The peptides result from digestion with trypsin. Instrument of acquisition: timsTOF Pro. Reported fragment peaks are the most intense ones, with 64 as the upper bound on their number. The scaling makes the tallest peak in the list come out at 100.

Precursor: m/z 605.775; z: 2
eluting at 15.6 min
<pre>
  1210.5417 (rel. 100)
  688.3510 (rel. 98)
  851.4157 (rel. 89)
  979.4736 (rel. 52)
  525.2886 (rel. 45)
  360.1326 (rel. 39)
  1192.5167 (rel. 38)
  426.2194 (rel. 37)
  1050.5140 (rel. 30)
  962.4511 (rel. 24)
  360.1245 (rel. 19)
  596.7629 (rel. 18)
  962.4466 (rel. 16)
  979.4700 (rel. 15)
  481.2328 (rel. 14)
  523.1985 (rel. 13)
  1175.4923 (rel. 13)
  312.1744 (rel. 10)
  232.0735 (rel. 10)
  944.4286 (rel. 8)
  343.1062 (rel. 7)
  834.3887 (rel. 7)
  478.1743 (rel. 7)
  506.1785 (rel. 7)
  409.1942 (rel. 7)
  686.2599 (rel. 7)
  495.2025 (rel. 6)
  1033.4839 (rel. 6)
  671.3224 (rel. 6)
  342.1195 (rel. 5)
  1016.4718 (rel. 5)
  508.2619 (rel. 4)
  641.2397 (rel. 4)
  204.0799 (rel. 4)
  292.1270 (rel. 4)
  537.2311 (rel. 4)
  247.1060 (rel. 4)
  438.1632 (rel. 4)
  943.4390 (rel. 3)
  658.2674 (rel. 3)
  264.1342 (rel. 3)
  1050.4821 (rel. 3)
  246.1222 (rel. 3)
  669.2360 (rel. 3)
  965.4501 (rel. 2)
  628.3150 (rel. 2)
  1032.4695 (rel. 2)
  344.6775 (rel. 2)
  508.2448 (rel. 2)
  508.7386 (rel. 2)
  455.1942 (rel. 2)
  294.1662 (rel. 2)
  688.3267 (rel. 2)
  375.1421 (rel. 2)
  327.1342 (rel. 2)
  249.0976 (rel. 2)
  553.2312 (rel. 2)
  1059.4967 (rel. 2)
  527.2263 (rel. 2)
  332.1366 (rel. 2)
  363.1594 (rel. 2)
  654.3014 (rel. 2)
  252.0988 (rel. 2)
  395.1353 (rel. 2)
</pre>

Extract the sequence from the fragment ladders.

The neutral mass calculated from the precursor m/z 605.775 and charge 2+ is 1209.535 Da.

y ions, from the C-terminus, starting at water plus a proton (19.018):
y2 312.1744: +293.1566 = a gap, perhaps H + R
y3 426.2194: +114.0450 = N
y4 525.2886: +99.0692 = V
y5 688.3510: +163.0624 = Y
y6 851.4157: +163.0647 = Y
y7 979.4736: +128.0579 = Q
y8 1050.5140: +71.0404 = A
Interval from the last y ion to the full peptide (MH+): 160.03 = C(+57.02)

b ladder from the N-terminus, baseline proton = 1.007:
b2 232.0735: +231.0662 = a gap, perhaps A + C(+57.02)
b3 360.1326: +128.0591 = Q
b4 523.1985: +163.0659 = Y
b5 686.2599: +163.0614 = Y

Partial sequence: C(cam)AQYYVN<293.1566>.

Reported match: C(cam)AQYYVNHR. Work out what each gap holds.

The gap of 293.1566 is HR, calculated 293.160.
The whole peptide comes to 1209.535 Da, against 1209.535 measured.

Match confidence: high
Peak assignments: 204.08 -> a2, 232.07 -> b2, 264.13 -> internal-QY-CO, 292.13 -> internal-QY, 294.17 -> y2-H2O, 312.17 -> y2, 327.13 -> internal-YY, 332.14 -> a3, 342.12 -> b3-H2O, 343.11 -> b3-NH3, 344.68 -> y5 2+, 360.13 -> b3, 409.19 -> y3-NH3, 426.22 -> y3, 455.19 -> internal-QYY, 495.20 -> a4, 508.26 -> y4-NH3, 523.20 -> b4, 525.29 -> y4, 596.76 -> parent-H2O 2+, 658.27 -> a5, 669.24 -> b5-NH3, 671.32 -> y5-NH3, 686.26 -> b5, 688.35 -> y5, 834.39 -> y6-NH3, 851.42 -> y6, 962.45 -> y7-NH3, 979.47 -> y7, 1033.48 -> y8-NH3, 1050.51 -> y8, 1210.54 -> parent